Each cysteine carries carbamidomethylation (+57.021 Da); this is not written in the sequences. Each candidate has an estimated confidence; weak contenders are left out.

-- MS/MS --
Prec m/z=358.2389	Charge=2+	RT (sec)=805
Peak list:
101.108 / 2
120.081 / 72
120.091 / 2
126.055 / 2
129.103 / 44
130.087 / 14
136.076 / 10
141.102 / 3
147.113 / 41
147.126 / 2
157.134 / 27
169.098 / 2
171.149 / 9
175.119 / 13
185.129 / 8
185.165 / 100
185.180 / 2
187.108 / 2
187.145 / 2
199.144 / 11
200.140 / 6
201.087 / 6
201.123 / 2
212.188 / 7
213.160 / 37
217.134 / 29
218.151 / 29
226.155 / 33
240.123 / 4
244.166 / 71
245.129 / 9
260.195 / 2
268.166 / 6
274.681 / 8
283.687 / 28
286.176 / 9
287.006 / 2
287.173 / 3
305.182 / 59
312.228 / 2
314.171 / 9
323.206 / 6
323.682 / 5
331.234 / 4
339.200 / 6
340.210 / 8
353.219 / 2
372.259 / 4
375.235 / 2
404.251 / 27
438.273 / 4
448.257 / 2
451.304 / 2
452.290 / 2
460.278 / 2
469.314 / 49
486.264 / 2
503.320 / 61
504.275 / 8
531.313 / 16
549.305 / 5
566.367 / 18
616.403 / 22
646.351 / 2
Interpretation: VLVVSAK
Confidence: 0.95
Mods: none | Calculated mass: 714.4640 Da | Explained intensity: 49%
Matched peaks:
mz,ion
101.108,immonium K
129.103,y1-H2O
130.087,y1-NH3
147.113,y1
169.098,int(VS-H2O)
171.149,int(VV-CO)
185.165,a2
187.108,int(VS)
199.144,int(VV)
200.140,y2-H2O
201.123,y2-NH3
213.160,b2
218.151,y2
268.166,int(VVS-H2O)
286.176,int(VVS)
287.173,y3-H2O
305.182,y3
312.228,b3
404.251,y4
503.320,y5
616.403,y6

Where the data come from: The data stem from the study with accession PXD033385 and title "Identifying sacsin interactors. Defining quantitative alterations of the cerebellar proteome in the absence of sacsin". Species listed for the study: Homo sapiens and Mus musculus. Sample conditions: strain: SH-SY5Y; material: SH-SY5Y cells differentiated into neurons; genotype: SACS knockout; treatment: anti-sacsin immunoprecipitation; extract: sacsin immunoprecipitation eluate; method: Q Exactive HF. Proteolysis: trypsin. Acquired with HCD fragmentation.